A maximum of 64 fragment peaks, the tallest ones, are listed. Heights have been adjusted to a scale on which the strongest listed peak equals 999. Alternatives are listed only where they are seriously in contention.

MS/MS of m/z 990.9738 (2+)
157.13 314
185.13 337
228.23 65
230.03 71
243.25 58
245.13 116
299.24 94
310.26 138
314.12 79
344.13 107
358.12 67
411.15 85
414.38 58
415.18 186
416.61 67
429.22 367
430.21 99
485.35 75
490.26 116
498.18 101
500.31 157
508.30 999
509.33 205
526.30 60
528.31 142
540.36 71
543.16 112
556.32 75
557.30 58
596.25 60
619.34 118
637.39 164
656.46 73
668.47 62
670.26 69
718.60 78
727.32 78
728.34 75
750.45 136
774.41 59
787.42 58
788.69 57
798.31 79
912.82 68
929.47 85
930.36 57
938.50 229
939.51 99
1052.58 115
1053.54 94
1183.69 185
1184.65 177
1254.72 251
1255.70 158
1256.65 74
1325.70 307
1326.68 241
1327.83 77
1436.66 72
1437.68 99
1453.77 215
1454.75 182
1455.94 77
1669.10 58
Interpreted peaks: y4 = 508.30, b4 = 429.22, b2 = 185.13, a2 = 157.13, y12 = 1325.70, y11 = 1254.72, y8 = 938.50, y13 = 1453.77, y4 M+1 = 509.33, y10 = 1183.69, y13 M+1 = 1454.75, y5 = 637.39, y11 M+1 = 1255.70, a5 = 500.31, b5 = 528.31, y2 = 310.26, y6 = 750.45, y5-H2O = 619.34, y4-H2O = 490.26, y9 = 1052.58, b4 M+1 = 430.21, y8 M+1 = 939.51, y9 M+1 = 1053.54, y3 or b4-H2O = 411.15, b9 = 929.47, b3 = 314.12, y13-H2O²⁺ = 718.60, b6 = 656.46, y13-NH3 = 1436.66, b9 M+1 = 930.36
ID: AIEDVQAAMNGMLEPTYK
Estimated probability: 99%
Modified residues: none
Formula: C85H137N21O29S2
Mass error: -0.1 ppm
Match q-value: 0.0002
Source protein: Translation initiation factor IF-2 (infB, B8I6E7)
Residues: 1048-1065
Species: Ruminiclostridium cellulolyticum
Measured neutral mass: 1979.933 Da
Order not shown by the fragments: A1-I2, G11-M12, P15-T16, Y17-K18

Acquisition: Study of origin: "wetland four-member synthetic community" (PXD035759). Recorded for this sample: organism: Ruminiclostridium cellulolyticum + Desulfovibrio vulgaris + Methanospirillum hungatei + Methanosaeta concilii; strain: H10 + Hildenborough + JF-1 + GP6; material: cells (quad-culture cell pellet); medium: modified VM medium with 10 g/L cellulose. Digested with trypsin. Instrument = LTQ Orbitrap Elite; fragmentation = HCD. The fragment scans are low resolution (about ±0.5 m/z).